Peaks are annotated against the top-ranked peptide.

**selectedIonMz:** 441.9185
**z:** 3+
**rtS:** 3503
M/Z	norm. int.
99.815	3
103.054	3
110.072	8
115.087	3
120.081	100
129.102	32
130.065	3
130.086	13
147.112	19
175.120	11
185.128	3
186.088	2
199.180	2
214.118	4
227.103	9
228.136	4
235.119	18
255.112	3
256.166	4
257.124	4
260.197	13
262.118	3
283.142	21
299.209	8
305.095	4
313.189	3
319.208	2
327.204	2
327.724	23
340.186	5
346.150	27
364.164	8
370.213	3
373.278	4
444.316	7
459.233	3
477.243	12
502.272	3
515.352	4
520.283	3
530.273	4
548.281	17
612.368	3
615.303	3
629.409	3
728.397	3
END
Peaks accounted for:
147.112  y1 +K
260.197  y2 +L
373.278  y3 +L
444.316  y4 +A
515.352  y5 +A
235.119  b2 +HP
364.164  b3 +E
477.243  b4 +L
548.281  b5 +A
129.102  y1-H2O
130.086  y1-NH3
612.368  y6-NH3
346.150  b3-H2O
459.233  b4-H2O
530.273  b5-H2O
520.283  a5
185.128  LA internal
186.088  NA internal
227.103  PE internal
256.166  AAL internal
257.124  NAA internal
262.118  FN internal
340.186  PEL internal
110.072  imm. H
120.081  imm. F
Candidate: HPELAFNAALLK
Confidence in the match: 99%
Other candidates: nothing close
Modifications: none | Elemental formula: C62H98N16O16 | Monoisotopic mass: 1322.7347 Da | Error: -0.8 ppm | Share of listed intensity explained: 74% | Bonds covered: 9 of 11 | Observed mass: 1322.734 Da

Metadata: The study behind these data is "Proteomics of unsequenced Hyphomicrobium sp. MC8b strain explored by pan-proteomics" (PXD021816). The sample comes from Hyphomicrobium sp. MC8b. Sample details: strain: MC8b; material: cells; medium: mineral minimal medium; time: exponential phase; genome: PRJEB40967. The sample was digested using trypsin. The instrument was Q Exactive HF.